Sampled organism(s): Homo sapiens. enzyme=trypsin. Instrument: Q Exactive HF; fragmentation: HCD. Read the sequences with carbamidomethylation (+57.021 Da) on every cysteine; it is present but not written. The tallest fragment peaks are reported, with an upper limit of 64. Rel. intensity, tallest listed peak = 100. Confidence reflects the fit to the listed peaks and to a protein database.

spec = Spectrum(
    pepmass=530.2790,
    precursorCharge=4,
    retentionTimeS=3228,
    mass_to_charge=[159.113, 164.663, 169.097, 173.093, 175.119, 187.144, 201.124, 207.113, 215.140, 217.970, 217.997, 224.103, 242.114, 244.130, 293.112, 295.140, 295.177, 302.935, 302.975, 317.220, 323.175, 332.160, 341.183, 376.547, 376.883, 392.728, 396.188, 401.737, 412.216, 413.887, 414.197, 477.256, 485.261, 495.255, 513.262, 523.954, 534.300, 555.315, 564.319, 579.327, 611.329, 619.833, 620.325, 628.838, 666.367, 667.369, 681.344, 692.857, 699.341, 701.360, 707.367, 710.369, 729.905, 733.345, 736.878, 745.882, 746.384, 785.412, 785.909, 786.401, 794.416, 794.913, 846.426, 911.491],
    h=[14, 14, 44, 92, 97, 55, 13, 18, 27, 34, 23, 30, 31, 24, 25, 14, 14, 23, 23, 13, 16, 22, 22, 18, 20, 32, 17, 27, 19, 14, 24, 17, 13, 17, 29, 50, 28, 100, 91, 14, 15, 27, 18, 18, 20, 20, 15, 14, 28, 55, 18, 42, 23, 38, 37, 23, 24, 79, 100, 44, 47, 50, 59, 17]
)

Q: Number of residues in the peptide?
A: Residue count: 19.

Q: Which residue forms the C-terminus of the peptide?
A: R (arginine).

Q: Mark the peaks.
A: [(175.119, "y(1)+"), (401.737, "y(6)++"), (564.319, "y(9)++"), (376.547, "y(9)+++"), (628.838, "y(10)++"), (710.369, "y(11)++"), (745.882, "y(12)++"), (794.416, "y(13)++"), (173.093, "b(2)+"), (244.130, "b(3)+"), (392.728, "y(6)-H2O++"), (555.315, "y(9)-H2O++"), (619.833, "y(10)-H2O++"), (620.325, "y(10)-NH3++"), (701.360, "y(11)-H2O++"), (736.878, "y(12)-H2O++"), (785.412, "y(13)-H2O++"), (785.909, "y(13)-NH3++"), (414.197, "b(5)-H2O+"), (513.262, "b(6)-H2O+"), (169.097, "PA internal"), (201.124, "SL internal"), (293.112, "YE internal"), (332.160, "PAY internal"), (376.883, "y(9)+++ iso1"), (746.384, "y(12)++ iso1"), (794.913, "y(13)++ iso1")]

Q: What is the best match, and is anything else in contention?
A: TAATSVPAYEPLDSLDRRR (confident)

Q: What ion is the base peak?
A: The peak at m/z 785.909 is the ion y(13)-NH3++, which here means the last 13 residues (PAYEPLDSLDRRR), charge 2+ after loss of ammonia.